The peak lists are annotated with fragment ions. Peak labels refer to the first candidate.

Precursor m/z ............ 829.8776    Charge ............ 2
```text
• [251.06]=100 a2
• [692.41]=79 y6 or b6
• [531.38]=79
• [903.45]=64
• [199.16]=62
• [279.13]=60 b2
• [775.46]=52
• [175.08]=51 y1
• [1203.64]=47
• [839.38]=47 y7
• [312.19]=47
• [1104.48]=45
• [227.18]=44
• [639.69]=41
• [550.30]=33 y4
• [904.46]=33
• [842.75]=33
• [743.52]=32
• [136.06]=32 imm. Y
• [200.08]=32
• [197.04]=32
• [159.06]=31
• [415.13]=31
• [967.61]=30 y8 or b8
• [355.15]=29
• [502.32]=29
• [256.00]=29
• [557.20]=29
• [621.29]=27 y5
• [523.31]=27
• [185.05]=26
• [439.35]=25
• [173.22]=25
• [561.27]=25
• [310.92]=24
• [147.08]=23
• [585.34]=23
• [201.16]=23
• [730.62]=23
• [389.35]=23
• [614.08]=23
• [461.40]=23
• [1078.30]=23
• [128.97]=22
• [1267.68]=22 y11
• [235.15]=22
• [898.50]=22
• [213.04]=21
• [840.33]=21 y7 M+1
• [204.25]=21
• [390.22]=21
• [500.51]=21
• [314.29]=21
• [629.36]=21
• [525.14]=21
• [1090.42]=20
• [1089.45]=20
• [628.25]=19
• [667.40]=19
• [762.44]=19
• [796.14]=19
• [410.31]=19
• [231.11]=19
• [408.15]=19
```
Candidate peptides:
1) DYINGEQFAALM[Oxidation]DR, 99%
Chemical formula: C71H107N19O25S | Precursor error: +0.0 ppm | Cleavages seen: 6 of 13 | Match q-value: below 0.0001 | Neutral mass: 1657.741 Da | Residues the ladder does not order: D1-Y2, N4-Q7, F8-A9, L11-D13

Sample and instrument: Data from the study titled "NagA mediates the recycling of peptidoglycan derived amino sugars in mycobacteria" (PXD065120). Organism of origin: Mycolicibacterium smegmatis. Recorded for this sample: material: whole cells; medium: Middlebrook 7H9; time: mid-exponential phase (OD600 0.8); genotype: nagA deletion mutant. Peptides were produced with trypsin as the protease. The mass spectrometer was Orbitrap Fusion. Fragment tolerance: 0.5 m/z.